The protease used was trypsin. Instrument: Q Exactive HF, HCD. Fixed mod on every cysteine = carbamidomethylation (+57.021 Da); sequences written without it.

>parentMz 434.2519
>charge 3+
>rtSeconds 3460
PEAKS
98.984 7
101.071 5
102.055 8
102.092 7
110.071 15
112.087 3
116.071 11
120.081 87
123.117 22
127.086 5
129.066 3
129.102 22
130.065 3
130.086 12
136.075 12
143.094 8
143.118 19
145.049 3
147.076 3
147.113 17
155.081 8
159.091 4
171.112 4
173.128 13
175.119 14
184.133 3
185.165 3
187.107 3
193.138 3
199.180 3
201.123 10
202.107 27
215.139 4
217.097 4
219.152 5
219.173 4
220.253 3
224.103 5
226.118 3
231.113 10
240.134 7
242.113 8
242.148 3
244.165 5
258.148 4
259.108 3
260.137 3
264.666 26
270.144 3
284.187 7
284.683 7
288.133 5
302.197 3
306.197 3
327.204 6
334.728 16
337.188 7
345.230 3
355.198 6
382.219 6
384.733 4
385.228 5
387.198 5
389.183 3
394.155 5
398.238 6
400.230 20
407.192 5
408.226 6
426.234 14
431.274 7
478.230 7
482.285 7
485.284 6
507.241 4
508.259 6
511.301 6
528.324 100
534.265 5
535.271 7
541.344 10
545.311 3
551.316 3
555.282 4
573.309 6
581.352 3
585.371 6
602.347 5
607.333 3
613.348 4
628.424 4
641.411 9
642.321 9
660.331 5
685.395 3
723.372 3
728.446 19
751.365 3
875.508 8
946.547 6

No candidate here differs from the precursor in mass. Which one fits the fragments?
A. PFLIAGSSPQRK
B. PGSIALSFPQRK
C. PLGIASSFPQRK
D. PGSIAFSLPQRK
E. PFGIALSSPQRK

D
In terms of matched b and y ions, the counts are 5 for A, 11 for B, 5 for C, 15 for D and 5 for E.

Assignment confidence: secure
Fragment ions: immonium Q (101.07) | immonium R-NH3 (112.09) | immonium F (120.08) | a2 (127.09) | y1-H2O (129.10) | y1-NH3 (130.09) | y1 (147.11) | b2 (155.08) | internal SI-CO (173.13) | internal SI (201.12) | b3-H2O (224.10) | internal PQ (226.12) | b3 (242.11) | y4++ (264.67) | a4 (327.20) | b4-H2O (337.19) | b4 (355.20) | internal PQR (382.22) | a5 (398.24) | b5-H2O (408.23) | b5 (426.23) | y3 (431.27) | y4-NH3 (511.30) | y4 (528.32) | a6 (545.31) | b6 (573.31) | y11++ (602.35) | y5 (641.41) | b7-H2O (642.32) | b7 (660.33) | y6 (728.45) | y7 (875.51) | y8 (946.55)